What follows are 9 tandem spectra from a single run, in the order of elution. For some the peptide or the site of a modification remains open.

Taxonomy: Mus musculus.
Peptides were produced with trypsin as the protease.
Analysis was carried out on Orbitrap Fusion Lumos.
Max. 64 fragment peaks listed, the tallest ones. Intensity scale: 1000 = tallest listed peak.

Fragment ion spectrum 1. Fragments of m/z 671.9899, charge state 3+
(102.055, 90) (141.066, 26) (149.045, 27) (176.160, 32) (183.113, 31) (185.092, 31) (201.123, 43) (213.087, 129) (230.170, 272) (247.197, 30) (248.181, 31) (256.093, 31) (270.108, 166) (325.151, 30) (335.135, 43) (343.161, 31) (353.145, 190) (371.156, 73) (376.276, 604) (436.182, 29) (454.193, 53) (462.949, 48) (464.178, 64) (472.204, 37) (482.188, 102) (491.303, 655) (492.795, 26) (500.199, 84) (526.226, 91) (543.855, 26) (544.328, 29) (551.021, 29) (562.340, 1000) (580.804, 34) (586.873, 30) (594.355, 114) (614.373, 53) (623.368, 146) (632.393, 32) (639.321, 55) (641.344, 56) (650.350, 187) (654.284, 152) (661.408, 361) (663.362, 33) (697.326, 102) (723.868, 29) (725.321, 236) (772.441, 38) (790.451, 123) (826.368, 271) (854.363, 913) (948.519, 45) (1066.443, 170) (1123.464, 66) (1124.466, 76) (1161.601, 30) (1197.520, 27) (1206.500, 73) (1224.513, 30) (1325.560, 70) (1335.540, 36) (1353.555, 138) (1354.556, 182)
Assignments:
y_1	376.28
y_2	491.30
y_3	562.34
y_4	661.41
y_5	790.45
y_7	948.52
y_9++	580.80
y_3-H2O	544.33
y_5-H2O	772.44
b_9-H2O	1206.50
b_10-H2O	1335.54
int. PD-CO	185.09
int. PD	213.09
int. PDG	270.11
int. PDGT	371.16
int. PDGTE	500.20
E immonium	102.06
whole tag	230.17
Peptide call: [+229.1629]-EEQAEPDGTEVADK[+229.1629] with a potassium ion in place of a proton (+37.956 Da); the site is not settled, probability 90%
Observed mass: 2012.948 Da

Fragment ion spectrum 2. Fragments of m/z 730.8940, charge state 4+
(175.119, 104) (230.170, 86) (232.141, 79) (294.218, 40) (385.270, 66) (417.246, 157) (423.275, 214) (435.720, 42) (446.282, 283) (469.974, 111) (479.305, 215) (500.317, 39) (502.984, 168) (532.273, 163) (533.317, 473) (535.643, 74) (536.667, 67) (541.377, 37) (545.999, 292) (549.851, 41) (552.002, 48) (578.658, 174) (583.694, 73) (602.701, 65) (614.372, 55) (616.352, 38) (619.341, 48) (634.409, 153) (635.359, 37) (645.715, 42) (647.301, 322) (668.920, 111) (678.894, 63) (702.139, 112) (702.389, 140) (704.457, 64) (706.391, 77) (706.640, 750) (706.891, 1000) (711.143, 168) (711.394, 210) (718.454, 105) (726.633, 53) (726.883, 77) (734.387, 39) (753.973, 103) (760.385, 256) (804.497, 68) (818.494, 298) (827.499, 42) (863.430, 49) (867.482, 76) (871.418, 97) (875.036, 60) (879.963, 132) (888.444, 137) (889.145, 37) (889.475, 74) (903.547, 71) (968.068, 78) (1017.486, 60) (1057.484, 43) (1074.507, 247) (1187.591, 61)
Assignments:
y_1	175.12
y_3	417.25
b_1++	294.22
b_3++	541.38
b_5++	634.41
b_5+++	423.28
b_8+++	535.64
b_9++	867.48
b_9+++	578.66
b_10+++	616.35
b_11+++	635.36
y_7-NH3++	435.72
b_6-H3PO4++	668.92
b_7-H3PO4++	718.45
b_8-H3PO4++	753.97
b_9-H3PO4++	818.49
b_10-H3PO4++	875.04
b_11-H3PO4++	903.55
b_12-H3PO4++	968.07
whole tag	230.17
Peptide call: [+229.1629]-K[+229.1629]K[+229.1629]HADS[+79.9663]VAELGEQIDNLQ[+0.9840]R picked at isotope +1, probability 70%; or [+229.1629]-K[+229.1629]K[+229.1629]HADS[+79.9663]VAELGEQIDNLQR picked at isotope +2, probability 10%; or [+229.1629]-K[+229.1629]K[+229.1629]HADS[+79.9663]VAELGEQIDN[+0.9840]LQR picked at isotope +1, probability 5%
The extra dalton could be deamidation or an isotope peak.
Observed mass: 2919.547 Da (M+1 peak)

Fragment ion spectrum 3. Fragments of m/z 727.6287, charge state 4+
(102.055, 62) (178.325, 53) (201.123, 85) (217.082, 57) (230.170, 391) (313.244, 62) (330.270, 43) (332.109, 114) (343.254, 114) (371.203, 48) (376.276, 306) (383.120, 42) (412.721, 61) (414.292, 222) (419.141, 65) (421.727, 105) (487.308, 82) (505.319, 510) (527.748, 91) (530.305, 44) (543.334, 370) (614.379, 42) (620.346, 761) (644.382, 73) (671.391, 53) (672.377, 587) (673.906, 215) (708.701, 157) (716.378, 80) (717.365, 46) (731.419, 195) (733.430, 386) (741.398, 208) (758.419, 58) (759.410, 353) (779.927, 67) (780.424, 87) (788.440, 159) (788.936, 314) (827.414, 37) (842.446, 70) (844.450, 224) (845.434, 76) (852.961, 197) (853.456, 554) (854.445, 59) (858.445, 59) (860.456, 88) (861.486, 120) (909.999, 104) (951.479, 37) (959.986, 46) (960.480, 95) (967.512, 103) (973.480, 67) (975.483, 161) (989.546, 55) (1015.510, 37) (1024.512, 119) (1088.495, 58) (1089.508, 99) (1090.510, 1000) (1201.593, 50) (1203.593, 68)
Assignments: -
Peptide call: none found
Observed mass: 2906.486 Da

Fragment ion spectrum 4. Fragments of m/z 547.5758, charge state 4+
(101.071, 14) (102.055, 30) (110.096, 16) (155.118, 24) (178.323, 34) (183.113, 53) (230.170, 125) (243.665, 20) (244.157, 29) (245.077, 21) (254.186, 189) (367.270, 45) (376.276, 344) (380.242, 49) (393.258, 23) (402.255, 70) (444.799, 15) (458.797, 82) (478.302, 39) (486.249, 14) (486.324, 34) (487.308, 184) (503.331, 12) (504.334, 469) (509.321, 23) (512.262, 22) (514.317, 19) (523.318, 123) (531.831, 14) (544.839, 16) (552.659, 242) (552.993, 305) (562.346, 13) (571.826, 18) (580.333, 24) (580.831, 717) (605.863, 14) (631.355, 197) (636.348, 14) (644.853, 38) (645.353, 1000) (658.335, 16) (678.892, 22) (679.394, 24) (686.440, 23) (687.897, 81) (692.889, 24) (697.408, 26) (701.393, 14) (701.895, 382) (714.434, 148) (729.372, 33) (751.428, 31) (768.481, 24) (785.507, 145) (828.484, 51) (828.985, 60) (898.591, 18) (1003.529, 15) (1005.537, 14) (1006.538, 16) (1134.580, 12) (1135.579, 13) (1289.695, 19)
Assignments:
y_1	376.28
y_2	504.33
y_6++	458.80
y_7++	523.32
y_8++	580.83
y_9	1289.70
y_9++	645.35
y_10++	701.90
b_3	785.51
b_3++	393.26
b_4	898.59
b_5++	514.32
b_6++	571.83
b_7++	636.35
b_8++	692.89
y_2-H2O	486.32
y_2-NH3	487.31
y_2-NH3++	244.16
y_4-H2O	686.44
int. ED	245.08
Q immonium	101.07
E immonium	102.06
whole tag	230.17
Peptide call: [+229.1629]-SK[+229.1629]Q[-17.0265]LEDELVSLQK[+229.1629], probability 70%
Observed mass: 2186.274 Da

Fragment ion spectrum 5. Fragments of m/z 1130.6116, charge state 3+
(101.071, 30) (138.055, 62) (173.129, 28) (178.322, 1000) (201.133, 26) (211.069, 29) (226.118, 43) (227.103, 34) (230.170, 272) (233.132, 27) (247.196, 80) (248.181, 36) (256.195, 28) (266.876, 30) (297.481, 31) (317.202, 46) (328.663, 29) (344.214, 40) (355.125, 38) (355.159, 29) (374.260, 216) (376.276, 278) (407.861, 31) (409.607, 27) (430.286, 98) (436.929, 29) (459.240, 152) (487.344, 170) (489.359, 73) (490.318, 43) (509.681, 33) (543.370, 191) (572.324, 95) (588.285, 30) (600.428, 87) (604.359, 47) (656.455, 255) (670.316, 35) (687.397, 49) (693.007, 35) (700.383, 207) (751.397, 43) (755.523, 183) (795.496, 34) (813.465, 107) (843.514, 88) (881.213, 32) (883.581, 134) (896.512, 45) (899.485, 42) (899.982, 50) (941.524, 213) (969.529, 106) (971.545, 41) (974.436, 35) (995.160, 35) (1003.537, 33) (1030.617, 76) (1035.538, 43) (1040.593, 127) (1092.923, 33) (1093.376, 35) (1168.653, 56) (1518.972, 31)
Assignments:
y_1	376.28
y_2	490.32
y_3	604.36
y_4	751.40
y_7	1035.54
b_1	317.20
b_2	430.29
b_3	543.37
b_4	656.46
b_5	755.52
b_6	883.58
y_4-CH4SO	687.40
y_7-CH4SO	971.55
int. PQE	355.16
Q immonium	101.07
whole tag	230.17
Peptide call: [+229.1629]-SLLIVQMGPQEENLMIQSIGNIM[+15.9949]NNK[+229.1629] picked at isotope +1, probability 70%; or [+229.1629]-SLLIVQM[+15.9949]GPQEENLMIQSIGNIMNNK[+229.1629] picked at isotope +1, probability 15%
The fragments leave the site open.
Source protein: Ryanodine receptor 1 (Ryr1, E9PZQ0)
Location: 2165-2190
Observed mass: 3388.813 Da (M+1 peak)

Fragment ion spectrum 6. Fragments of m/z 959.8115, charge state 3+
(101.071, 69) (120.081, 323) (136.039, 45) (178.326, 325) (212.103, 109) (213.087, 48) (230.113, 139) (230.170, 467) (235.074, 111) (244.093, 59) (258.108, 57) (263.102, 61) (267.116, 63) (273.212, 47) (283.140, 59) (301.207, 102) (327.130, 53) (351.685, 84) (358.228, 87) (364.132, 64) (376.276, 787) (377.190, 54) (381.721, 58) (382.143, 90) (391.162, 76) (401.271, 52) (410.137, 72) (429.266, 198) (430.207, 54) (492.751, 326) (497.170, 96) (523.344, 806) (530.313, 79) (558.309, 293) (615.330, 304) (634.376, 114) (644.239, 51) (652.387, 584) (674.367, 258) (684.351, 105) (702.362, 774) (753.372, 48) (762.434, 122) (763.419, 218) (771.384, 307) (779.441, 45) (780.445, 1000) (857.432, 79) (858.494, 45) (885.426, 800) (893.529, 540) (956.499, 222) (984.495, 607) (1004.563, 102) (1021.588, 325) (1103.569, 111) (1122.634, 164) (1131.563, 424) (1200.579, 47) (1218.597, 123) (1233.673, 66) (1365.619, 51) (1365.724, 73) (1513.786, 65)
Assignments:
y_1	376.28
y_2	523.34
y_3	652.39
y_4	780.45
y_5	893.53
y_6	1021.59
y_7	1122.63
y_9	1365.72
b_1	301.21
b_2	358.23
b_3	429.27
b_4	558.31
b_5	615.33
b_6	702.36
b_7	771.38
b_8	885.43
b_9	984.50
b_10	1131.56
b_11	1218.60
b_12	1365.62
y_3-H2O	634.38
y_4-H2O	762.43
y_4-NH3	763.42
y_4-H2O++	381.72
y_6-NH3	1004.56
y_8-NH3	1233.67
b_6-H2O	684.35
b_7-H2O	753.37
b_11-H2O	1200.58
a_1	273.21
a_3	401.27
a_4	530.31
a_6	674.37
a_8	857.43
a_9	956.50
a_10	1103.57
int. QT-H2O	212.10
int. QT	230.11
int. SM[+15.9949]	235.07
int. DQ	244.09
int. QE	258.11
int. FD	263.10
int. S[-18.0106]NV	283.14
int. FSM[+15.9949]-H2O	364.13
int. FSM[+15.9949]	382.14
int. FDQ	391.16
int. M[+15.9949]FD	410.14
int. S[-18.0106]NVF	430.21
int. SM[+15.9949]FD	497.17
Q immonium	101.07
F immonium	120.08
whole tag	230.17
Peptide call: [+229.1629]-AGAEGSS[-18.0106]NVFSM[+15.9949]FDQTQIQEFK[+229.1629], probability 90%
Modified residues: a TMT 6/10/11-plex tag on the N-terminus, dehydration on S7, oxidation on M12 and a TMT 6/10/11-plex tag on K22
Elemental formula: C121[13C]8H195N29[15N]2O41S
Calculated mass: 2876.4057 Da
Source protein: Myosin regulatory light chain 11 (Myl11, P97457)
Location: 10-31
Observed mass: 2876.413 Da
Residues whose order the peaks leave open: D14-Q15

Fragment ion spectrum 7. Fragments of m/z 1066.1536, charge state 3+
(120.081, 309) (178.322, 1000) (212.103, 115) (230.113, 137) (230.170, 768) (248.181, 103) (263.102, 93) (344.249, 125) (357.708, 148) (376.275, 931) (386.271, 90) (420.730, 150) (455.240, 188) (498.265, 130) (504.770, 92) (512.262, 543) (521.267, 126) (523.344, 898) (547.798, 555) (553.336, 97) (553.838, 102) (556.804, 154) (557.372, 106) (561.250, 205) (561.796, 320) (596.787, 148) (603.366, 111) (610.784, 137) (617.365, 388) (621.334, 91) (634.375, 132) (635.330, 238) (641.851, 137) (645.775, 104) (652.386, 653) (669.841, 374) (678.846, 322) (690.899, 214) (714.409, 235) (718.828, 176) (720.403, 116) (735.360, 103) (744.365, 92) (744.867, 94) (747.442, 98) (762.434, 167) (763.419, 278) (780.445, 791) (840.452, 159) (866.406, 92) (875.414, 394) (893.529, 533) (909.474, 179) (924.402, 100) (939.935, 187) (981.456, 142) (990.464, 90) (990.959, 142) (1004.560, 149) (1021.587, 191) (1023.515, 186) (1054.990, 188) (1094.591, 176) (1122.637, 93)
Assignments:
y_1	376.28
y_2	523.34
y_3	652.39
y_4	780.45
y_5	893.53
y_6	1021.59
y_7	1122.64
b_1	386.27
b_5	714.41
b_5++	357.71
y_3-H2O	634.38
y_4-H2O	762.43
y_4-NH3	763.42
y_6-NH3	1004.56
b_7-H3PO4	840.45
b_7-H3PO4++	420.73
b_9-H3PO4++	561.25
b_10-H3PO4++	610.78
b_15-H3PO4++	924.40
int. QT-H2O	212.10
int. QT	230.11
int. FD	263.10
F immonium	120.08
whole tag	230.17
Peptide call: [+229.1629]-RAGAEGS[+79.9663]S[+79.9663]NVFSMFDQTQIQEFK[+229.1629] picked at isotope +1, probability 75%; or [+229.1629]-RAGAEGS[+79.9663]S[+79.9663]NVFSMFDQ[+0.9840]TQIQEFK[+229.1629], probability 20%
The extra dalton could be deamidation or an isotope peak.
Source protein: Myosin regulatory light chain 11 (Myl11, P97457)
Location: 9-31
Observed mass: 3195.439 Da (M+1 peak)

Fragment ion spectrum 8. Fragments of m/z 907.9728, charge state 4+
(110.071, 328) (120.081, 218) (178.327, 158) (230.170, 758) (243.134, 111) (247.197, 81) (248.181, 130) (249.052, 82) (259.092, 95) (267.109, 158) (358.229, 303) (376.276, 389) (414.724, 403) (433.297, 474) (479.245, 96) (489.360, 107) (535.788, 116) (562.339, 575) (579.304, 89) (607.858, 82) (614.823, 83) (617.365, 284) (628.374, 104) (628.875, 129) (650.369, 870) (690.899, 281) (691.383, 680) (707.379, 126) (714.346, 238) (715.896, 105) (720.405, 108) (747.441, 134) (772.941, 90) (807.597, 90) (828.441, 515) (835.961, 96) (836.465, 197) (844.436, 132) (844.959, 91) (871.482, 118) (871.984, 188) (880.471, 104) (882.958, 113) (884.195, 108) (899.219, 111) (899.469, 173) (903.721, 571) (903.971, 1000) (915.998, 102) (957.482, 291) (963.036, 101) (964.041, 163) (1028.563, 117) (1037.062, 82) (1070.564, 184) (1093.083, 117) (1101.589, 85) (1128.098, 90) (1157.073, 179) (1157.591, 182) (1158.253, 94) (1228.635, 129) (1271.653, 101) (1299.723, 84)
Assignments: -
Peptide call: no peptide assigned
Observed mass: 3627.862 Da

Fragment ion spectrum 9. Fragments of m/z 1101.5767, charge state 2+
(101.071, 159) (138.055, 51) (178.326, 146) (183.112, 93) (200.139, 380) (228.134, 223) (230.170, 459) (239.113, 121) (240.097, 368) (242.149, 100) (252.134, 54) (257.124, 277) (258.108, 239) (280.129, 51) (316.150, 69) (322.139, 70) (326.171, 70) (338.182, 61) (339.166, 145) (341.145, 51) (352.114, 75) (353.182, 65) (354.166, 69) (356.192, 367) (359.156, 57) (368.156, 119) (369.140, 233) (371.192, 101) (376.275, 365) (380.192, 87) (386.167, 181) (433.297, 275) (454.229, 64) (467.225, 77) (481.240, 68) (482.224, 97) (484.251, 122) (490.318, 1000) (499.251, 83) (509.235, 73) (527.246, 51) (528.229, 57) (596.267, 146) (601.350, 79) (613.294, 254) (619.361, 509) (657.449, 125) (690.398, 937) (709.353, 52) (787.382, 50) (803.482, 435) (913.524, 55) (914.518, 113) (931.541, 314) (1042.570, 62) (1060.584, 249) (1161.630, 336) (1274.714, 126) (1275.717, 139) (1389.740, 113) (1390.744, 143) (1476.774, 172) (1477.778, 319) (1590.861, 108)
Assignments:
y_1	376.28
y_2	433.30
y_3	490.32
y_4	619.36
y_5	690.40
y_6	803.48
y_7	931.54
y_8	1060.58
y_9	1161.63
y_10	1274.71
y_11	1389.74
y_12	1476.77
b_2	228.13
b_3	356.19
b_4	484.25
b_5	613.29
y_4-H2O	601.35
y_7-H2O	913.52
y_7-NH3	914.52
y_8-H2O	1042.57
b_3-H2O	338.18
b_3-NH3	339.17
b_4-NH3	467.23
b_5-NH3	596.27
b_6-NH3	709.35
a_2	200.14
int. QE-H2O	240.10
int. LQ	242.15
int. QQ	257.12
int. QE	258.11
int. ISD	316.15
int. TEQ-H2O	341.15
int. QEI-H2O	353.18
int. TEQ	359.16
int. QQE-H2O	368.16
int. QEI	371.19
int. QQE	386.17
int. LQQE	499.25
Q immonium	101.07
whole tag	230.17
y_10 isotope	1275.72
y_11 isotope	1390.74
Peptide call: NLQQEISDLTEQIAEGGK[+229.1629], probability 99%
Modified residues: a TMT 6/10/11-plex tag on K18
Elemental formula: C90[13C]4H157N24[15N]O35
Calculated mass: 2201.1378 Da
Observed mass: 2201.139 Da
Residues whose order the peaks leave open: N1-L2